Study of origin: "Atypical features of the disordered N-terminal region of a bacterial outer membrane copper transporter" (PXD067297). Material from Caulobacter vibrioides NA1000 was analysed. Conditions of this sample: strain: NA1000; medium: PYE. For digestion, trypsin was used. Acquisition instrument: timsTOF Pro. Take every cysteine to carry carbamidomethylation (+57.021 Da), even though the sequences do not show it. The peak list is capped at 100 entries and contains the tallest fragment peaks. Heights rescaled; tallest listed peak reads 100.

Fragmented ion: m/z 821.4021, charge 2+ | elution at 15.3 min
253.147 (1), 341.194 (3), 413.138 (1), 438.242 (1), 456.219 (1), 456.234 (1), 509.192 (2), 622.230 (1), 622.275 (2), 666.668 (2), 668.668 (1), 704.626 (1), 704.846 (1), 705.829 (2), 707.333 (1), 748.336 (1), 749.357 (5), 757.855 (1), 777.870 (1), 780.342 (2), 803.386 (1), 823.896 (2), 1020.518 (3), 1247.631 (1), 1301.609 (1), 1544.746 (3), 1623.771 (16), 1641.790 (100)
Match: PHCNIGTIGHVDHGK
Estimated confidence: 90%
Modifications: only the fixed ones; Calculated monoisotopic mass: 1640.7842 Da; Mass error: +3.3 ppm; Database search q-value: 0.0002; Protein: Elongation factor Tu (tufA, Q99QM0); Protein's organism: Caulobacter vibrioides; Order taken from the database: H2-C3, G6-T7, G9-V11, H13-G14
Interpreted peaks:
prec 1641.79
y7 749.36
y14 1544.75
y3 341.19
y10 1020.52
b5 622.28
b4 509.19
b7 780.34
y12 1247.63
y4 456.22
b14^2+ 748.34
b12 1301.61